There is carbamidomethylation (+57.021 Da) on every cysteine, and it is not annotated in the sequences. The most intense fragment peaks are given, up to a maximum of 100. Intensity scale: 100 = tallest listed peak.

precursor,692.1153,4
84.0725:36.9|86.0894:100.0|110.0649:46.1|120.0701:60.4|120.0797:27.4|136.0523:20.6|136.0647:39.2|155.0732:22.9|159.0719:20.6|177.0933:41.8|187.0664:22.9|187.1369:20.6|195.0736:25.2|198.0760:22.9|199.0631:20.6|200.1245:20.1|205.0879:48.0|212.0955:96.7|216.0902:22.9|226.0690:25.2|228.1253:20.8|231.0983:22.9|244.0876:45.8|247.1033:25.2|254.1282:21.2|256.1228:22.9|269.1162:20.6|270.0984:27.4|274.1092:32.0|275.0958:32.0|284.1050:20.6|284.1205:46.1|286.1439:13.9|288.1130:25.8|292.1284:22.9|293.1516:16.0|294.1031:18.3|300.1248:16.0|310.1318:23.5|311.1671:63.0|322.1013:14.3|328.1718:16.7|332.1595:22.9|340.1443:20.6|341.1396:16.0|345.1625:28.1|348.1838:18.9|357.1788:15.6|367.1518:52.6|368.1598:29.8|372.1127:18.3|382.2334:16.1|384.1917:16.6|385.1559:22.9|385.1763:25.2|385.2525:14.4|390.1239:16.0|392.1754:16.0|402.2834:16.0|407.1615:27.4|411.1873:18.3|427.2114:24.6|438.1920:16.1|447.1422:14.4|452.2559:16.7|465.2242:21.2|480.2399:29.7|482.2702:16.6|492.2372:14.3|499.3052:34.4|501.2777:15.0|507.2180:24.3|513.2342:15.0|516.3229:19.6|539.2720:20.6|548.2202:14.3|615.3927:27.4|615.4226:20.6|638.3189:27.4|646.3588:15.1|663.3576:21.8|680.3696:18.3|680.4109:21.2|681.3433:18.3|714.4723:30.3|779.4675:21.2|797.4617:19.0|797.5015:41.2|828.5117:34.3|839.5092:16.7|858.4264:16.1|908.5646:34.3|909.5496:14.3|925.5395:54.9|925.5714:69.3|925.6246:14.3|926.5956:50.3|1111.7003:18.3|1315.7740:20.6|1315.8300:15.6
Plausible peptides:
* FGASAPGETIINEYGFSVPNVVNRVK (confidence 90%)
Modified residues: none
Formula: C125H193N33O38
Calculated monoisotopic mass: 2764.4184 Da
Precursor mass error: +4.9 ppm
Intensity explained: 12%
Cleavages seen: 7 of 25
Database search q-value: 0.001
Marked peaks: immonium F 120.0797, b4-H2O 345.1625, y3-NH3 385.2525, y3 402.2834, y4-NH3 499.3052, y4 516.3229, y5 615.3927, y6 714.4723, y7 828.5117, y8 925.5714, y12 1315.7740

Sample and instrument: Origin (species): Bacillus subtilis. Sample details: extract: phosphopeptide enrichment. Peptides were generated by digestion with trypsin. The peptides were measured on TripleTOF 5600.